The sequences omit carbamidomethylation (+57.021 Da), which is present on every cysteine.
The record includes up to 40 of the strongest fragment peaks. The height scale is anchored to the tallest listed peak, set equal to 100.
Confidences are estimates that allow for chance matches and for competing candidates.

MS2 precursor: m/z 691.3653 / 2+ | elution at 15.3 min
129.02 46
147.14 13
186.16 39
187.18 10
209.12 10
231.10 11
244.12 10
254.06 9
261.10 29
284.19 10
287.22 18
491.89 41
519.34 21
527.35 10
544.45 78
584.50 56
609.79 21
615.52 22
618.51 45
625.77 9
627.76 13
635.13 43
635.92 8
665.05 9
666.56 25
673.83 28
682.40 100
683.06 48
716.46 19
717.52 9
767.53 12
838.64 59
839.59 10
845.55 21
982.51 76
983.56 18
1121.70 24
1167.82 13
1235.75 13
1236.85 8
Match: LTGKHETAPWNK, probability 0.99
PTMs: none | Mass error: +0.8 ppm | Intensity explained: 73% | Bonds covered: 9 of 11 | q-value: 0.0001 | Order not shown by the fragments: G3-K4, P9-W10
Assigned peaks:
y1	147.14
a3 or y2-NH3	244.12
y2	261.10
y8²⁺	491.89
b5-H2O	519.34
y4-NH3	527.35
y4	544.45
y10²⁺	584.50
y5	615.52
b11²⁺	618.51
y11²⁺	635.13
b6	666.56
prec-H2O²⁺	682.40
y6	716.46
y6 isotope	717.52
b7	767.53
b8	838.64
b8 isotope	839.59
y7	845.55
y8	982.51
y8 isotope	983.56
b10	1121.70
y10	1167.82
b11	1235.75
b11 isotope	1236.85

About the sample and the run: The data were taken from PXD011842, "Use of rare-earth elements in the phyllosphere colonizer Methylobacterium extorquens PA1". The sample originates from Methylorubrum extorquens PA1. Sample details: strain: PA1; material: bacterial cells. The peptides result from digestion with trypsin. Precursors were fragmented using HCD; instrument: Orbitrap Fusion. Fragments were measured at unit resolution, so match them within 0.5 m/z.